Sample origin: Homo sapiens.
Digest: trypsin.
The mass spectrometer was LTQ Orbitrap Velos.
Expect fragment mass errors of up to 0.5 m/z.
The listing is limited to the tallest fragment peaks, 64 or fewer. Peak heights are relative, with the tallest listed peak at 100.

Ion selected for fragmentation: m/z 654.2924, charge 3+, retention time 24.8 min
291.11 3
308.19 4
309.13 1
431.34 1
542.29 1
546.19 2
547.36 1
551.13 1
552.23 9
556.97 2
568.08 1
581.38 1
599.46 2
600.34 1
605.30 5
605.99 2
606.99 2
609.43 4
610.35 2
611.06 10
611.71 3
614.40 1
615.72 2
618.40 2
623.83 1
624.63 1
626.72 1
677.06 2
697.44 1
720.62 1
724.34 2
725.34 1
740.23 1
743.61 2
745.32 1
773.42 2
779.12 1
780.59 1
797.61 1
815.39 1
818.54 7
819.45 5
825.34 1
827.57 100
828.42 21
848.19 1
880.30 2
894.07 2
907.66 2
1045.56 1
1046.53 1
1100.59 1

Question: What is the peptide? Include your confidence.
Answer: FC(cam)PARPWGQHDC(cam)HHR
Posterior probability: 99%

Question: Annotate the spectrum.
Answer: y4 at 609.43; y13^2 at 827.57; y13^3 at 552.23; y14^3 at 605.30; b2 at 308.19; b11^2 at 677.06; b14^2 at 894.07; y13-H2O^2 at 818.54; b2-NH3 at 291.11